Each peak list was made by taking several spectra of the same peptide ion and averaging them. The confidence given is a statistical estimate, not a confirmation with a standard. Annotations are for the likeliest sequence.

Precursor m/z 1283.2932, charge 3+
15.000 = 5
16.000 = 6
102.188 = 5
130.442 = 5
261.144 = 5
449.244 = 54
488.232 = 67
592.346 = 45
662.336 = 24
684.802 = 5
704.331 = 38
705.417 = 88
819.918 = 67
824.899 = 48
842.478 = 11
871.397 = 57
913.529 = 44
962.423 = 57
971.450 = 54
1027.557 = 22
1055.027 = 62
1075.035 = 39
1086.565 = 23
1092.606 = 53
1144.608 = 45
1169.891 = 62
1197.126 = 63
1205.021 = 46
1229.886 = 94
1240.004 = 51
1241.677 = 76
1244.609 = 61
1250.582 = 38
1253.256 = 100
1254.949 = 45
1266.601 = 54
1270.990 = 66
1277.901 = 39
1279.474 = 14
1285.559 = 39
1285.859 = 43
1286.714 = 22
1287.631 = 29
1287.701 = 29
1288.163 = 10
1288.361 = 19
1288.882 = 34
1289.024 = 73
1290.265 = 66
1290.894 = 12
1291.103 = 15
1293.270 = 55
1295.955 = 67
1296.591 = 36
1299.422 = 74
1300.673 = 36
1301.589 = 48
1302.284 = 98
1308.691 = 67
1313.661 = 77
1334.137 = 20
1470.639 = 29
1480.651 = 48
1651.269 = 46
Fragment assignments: 449.244 y3, 871.397 y16++, 592.346 b5, 705.417 b6, 842.478 b7, 913.529 b8, 1027.557 b9, 1287.631 y23-NH3++, 1296.591 b23-NH3++
Best candidate: LLDLHLHANDDLFFPFPTPASSC[Carbamidomethyl]PYITASSAHHR
Est. probability: 0.60

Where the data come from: Species: Zea mays. The fragments were produced by CID.